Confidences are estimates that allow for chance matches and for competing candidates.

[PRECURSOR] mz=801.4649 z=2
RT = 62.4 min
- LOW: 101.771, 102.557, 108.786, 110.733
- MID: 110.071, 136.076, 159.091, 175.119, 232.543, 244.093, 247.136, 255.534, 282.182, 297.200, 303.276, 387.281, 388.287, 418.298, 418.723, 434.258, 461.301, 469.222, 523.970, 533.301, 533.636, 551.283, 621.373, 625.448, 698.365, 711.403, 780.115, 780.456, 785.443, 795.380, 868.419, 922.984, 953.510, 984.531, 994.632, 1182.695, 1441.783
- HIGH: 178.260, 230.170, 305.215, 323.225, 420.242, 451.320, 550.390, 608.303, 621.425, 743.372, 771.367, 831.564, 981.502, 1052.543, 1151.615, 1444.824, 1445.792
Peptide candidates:
- (tmtpro)-DMGYPLAVK(tmtpro) - 0.99
Modifications: a TMTpro tag on the N-terminus and a TMTpro tag on K9
Mass error: +0.5 ppm
Share of listed intensity explained: 58%
Species: Mus musculus
Precursor neutral mass: 1600.915 Da
Labelled peaks: {"451.32": "y1", "550.39": "y2", "621.43": "y3", "831.56": "y5", "994.63": "y6", "1182.70": "y8", "420.24": "b1", "551.28": "b2", "608.30": "b3", "771.37": "b4", "868.42": "b5", "981.50": "b6", "1052.54": "b7", "1151.62": "b8", "743.37": "a4", "953.51": "a6", "282.18": "int. PLA", "136.08": "imm Y", "305.22": "tag ion"}

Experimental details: Sample species: Mus musculus. Conditions of this sample: material: heart. The proteins were cleaved with trypsin. Instrument: Orbitrap Fusion Lumos; fragmentation: HCD.